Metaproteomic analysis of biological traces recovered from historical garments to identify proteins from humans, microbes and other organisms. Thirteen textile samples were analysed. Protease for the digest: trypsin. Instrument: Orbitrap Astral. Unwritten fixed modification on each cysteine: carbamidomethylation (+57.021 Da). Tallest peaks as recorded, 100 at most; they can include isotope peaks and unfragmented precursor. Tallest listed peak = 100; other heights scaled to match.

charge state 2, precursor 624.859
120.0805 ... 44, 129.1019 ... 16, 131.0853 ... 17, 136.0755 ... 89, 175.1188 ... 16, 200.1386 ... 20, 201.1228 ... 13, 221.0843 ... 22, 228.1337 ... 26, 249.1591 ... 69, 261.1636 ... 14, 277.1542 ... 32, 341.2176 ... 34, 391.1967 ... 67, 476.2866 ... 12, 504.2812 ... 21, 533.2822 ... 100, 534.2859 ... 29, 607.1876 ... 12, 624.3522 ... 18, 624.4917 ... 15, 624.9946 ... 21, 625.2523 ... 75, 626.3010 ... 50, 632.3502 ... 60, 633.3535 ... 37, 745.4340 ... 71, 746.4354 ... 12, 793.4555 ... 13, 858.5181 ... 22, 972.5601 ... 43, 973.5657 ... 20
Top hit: YLNLLVPFNR
ID confidence: very high
Runners-up: nothing close
Modified residues: none
Intensity explained: 74%
Backbone bonds with an ion: 6 of 9
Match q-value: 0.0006
Order not shown by the fragments: Y1-L2, P7-N9
Annotated peaks: 175.12 y1; 533.28 y4; 632.35 y5; 745.43 y6; 858.52 y7; 972.56 y8; 277.15 b2; 391.20 b3; 504.28 b4; 249.16 a2; 476.29 a4; 200.14 int. LN-CO; 228.13 int. LN; 341.22 int. LNL; 120.08 imm. F; 136.08 imm. Y; 534.29 y4 M+1; 633.35 y5 M+1; 746.44 y6 M+1; 973.57 y8 M+1